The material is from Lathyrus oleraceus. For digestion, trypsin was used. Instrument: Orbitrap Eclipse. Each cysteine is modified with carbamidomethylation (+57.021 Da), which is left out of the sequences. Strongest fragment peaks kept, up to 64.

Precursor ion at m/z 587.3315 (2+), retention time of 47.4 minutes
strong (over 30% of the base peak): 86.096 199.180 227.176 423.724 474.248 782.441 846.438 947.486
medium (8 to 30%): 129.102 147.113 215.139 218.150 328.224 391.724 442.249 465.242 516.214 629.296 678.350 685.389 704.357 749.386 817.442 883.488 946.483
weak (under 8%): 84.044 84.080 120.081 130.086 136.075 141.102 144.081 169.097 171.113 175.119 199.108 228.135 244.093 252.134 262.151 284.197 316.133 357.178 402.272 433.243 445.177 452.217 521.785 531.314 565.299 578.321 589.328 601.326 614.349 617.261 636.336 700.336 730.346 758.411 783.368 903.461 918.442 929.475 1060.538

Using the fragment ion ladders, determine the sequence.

The precursor has m/z 587.3315 and charge 2+, which gives a neutral mass of 1172.648 Da.

y ladder from the C-terminus, baseline water + proton = 19.018:
y1 147.113: +128.095 = K
y2 218.150: +71.037 = A
y4 402.272: +184.122 = a mass that would fit A + L/I
y5 531.314: +129.042 = E
y6 678.350: +147.036 = M(+15.99)
y7 749.386: +71.036 = A
y8 846.438: +97.052 = P
y9 947.486: +101.048 = T
Spacing between the final y ion and MH+: 226.17 = possibly L/I + L/I

b ions in order from the N-terminus, measured from a proton (1.007):
b2 227.176: +226.169 = possibly L/I + L/I
b3 328.224: +101.048 = T

The steps fix <226.169>TPAM(+15.99)E<184.122>AK, where a mass stands for residues that they leave open.

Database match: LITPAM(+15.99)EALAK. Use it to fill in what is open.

Gap 226.169 -> LI (226.168)
Gap 184.122 -> AL (184.121)
Total: 1172.647 Da calculated, 1172.648 Da from the precursor.

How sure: secure, 99%
Peak labels: 199.180 is a(2), 423.724 is y(8)^2, 846.438 is y(8), 947.486 is y(9), 227.176 is b(2), 474.248 is y(9)^2, 782.441 is y(8)-CH4SO, 86.096 is imm. L/I, 883.488 is y(9)-CH4SO, 749.386 is y(7), 129.102 is y(1)-H2O, 391.724 is y(8)-CH4SO^2, 328.224 is b(3), 147.113 is y(1), 516.214 is internal-PAM(+15.99)EA, 678.350 is y(6), 629.296 is internal-PAM(+15.99)EAL, 215.139 is internal-IT, 685.389 is y(7)-CH4SO, 442.249 is y(9)-CH4SO^2, 218.150 is y(2), 465.242 is y(9)-H2O^2, 402.272 is y(4), 171.113 is internal-TP-CO, 316.133 is internal-PAM(+15.99), 531.314 is y(5), 84.080 is imm. K-NH3, 614.349 is y(6)-CH4SO, 130.086 is y(1)-NH3, 445.177 is internal-PAM(+15.99)E, 578.321 is prec-H2O^2, 199.108 is internal-TP, 84.044 is imm. E-H2O, 169.097 is internal-PA, 521.785 is y(10)-H2O^2, 929.475 is y(9)-H2O, 141.102 is internal-PA-CO
Likely interfering peptide: INEIDLEATR/2 at m/z 587.31, with 175.119 is y(1), 228.135 is b(2), 357.178 is b(3), 589.328 is y(5), 704.357 is y(6), 817.442 is y(7), 946.483 is y(8)